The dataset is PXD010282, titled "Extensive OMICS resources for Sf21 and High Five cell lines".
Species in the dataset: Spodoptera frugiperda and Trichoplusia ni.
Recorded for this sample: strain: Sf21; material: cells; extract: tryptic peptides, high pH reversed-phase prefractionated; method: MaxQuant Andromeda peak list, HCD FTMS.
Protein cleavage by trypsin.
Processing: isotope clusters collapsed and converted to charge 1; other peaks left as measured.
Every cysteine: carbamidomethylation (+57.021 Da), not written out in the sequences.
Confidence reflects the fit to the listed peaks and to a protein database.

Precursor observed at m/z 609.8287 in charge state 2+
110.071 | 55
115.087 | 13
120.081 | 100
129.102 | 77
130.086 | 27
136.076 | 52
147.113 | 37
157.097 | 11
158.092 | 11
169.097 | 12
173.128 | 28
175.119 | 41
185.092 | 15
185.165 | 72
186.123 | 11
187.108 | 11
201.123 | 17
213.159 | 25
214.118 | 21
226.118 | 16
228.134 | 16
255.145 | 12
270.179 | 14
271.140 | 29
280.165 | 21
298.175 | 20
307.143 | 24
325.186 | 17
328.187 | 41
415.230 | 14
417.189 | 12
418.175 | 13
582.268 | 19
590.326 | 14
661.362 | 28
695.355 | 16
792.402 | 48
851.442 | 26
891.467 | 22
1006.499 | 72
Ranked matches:
- VIDVMALQSSR [confident]
Modifications: none
Formula: C51H91N15O17S
Calculated monoisotopic mass: 1217.6438 Da
Share of listed intensity explained: 33%
From protein: Cyclin-Q (LOC118266317, A0A9R0EI75)
Species: Spodoptera frugiperda
Specificity: one end was not made by the enzyme
Residues whose order the peaks leave open: V1-I2, L7-S10
Ion assignments:
- 158.092: y1-NH3
- 175.119: y1
- 185.165: a2
- 213.159: b2
- 328.187: b3
- 590.326: y5
- 661.362: y6
- 792.402: y7
- 891.467: y8
- 1006.499: y9